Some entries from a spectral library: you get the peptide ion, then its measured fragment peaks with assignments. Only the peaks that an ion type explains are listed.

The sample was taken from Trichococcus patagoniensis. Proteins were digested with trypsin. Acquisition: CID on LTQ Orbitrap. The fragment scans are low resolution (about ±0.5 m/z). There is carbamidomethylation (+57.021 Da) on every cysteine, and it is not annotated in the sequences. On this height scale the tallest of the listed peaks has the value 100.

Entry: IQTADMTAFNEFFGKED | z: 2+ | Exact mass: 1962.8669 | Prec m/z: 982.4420
|peak_mz|abundance|annotation|
|:---|:---|:---|
|448.12|19.7|y4|
|595.12|30.9|y5|
|596.23|8.8|y5 13C|
|642.15|7.3|b6-H2O|
|742.16|23.9|y6|
|743.03|12.7|y6 13C|
|761.13|12.1|b7|
|814.15|9.9|b8-H2O|
|832.09|15.0|b8|
|833.12|10.0|b8 13C|
|842.22|7.1|b15-H2O(2+)|
|871.37|16.0|y7|
|915.97|100.0|b16(2+)|
|962.14|16.8|b9-NH3|
|967.07|7.7|y8-H2O|
|973.12|18.4|parent-H2O(2+)|
|1093.46|15.4|b10|
|1132.26|35.4|y9|
|1133.38|16.5|y9 13C|
|1203.34|31.0|y10|
|1222.23|25.9|b11|
|1223.07|10.3|b11 13C|
|1304.31|48.3|y11|
|1305.44|15.7|y11 13C|
|1351.38|19.8|b12-H2O|
|1369.43|25.0|b12|
|1370.52|11.6|b12 13C|
|1435.53|39.4|y12|
|1436.35|17.7|y12 13C|
|1498.38|36.1|b13-H2O|
|1499.20|30.1|b13-H2O 13C|
|1555.50|6.9|b14-H2O|
|1573.63|9.3|b14|
|1621.44|24.2|y14|
|1622.41|10.0|y14 13C|
|1722.60|51.0|y15|
|1723.47|33.9|y15 13C|
Confidence in the match: 99%